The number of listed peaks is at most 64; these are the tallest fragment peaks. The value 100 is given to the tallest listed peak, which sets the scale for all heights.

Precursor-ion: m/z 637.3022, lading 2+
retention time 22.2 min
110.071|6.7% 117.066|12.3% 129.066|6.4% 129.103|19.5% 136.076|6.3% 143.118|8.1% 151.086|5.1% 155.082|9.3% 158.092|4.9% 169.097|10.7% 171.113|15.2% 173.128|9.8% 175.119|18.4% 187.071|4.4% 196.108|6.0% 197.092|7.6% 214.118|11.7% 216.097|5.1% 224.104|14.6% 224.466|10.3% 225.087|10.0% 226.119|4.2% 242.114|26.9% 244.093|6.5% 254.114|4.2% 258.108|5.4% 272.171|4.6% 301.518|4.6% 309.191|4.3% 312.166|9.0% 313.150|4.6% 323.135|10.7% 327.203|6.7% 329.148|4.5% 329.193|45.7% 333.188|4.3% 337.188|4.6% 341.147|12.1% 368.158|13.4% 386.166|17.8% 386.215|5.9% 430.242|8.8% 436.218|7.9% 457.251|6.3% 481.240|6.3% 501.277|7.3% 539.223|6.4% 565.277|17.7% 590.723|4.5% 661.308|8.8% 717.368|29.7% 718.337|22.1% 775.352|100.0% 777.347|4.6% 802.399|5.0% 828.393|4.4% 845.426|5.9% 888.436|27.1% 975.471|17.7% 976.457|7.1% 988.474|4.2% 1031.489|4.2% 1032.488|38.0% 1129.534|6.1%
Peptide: [Carbamidomethyl]-SPGSIGGC[Carbamidomethyl]ATPGR (prob. 85%)
Modifications: carbamidomethylation on the N-terminus and carbamidomethylation on C8 | Molecular formula: C50H84N18O19S | Monoisotopic mass: 1272.5881 Da | Precursor mass error: +1.4 ppm | Intensity explained: 62% | Backbone bonds with an ion: 11 of 12 | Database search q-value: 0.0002 | Protein: Large ribosomal subunit protein uL3 (rplC, A0ABY6IA71) | Order not fixed by the main ion series: P11-G12
Peak labels:
ion	m/z
y8	775.352
y3	329.193
y11	1032.488
y9	888.436
b2	242.114
y7	718.337
y1	175.119
b4	386.166
y10	975.471
y12^2	565.277
IG internal	171.113
b2-H2O	224.104
b4-H2O	368.158
a1	117.066
a2	214.118
PG internal	155.082
y3-NH3	312.166
y6	661.308
y4	430.242
IG-CO internal	143.118
y5	501.277
b5-H2O	481.240
y12	1129.534
y1-NH3	158.092

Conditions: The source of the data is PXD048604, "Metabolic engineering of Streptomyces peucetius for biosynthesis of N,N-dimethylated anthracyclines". The material is from Streptomyces peucetius subsp. caesius. Digestion was done with trypsin. The instrument was Q Exactive HF, and the fragmentation method was HCD.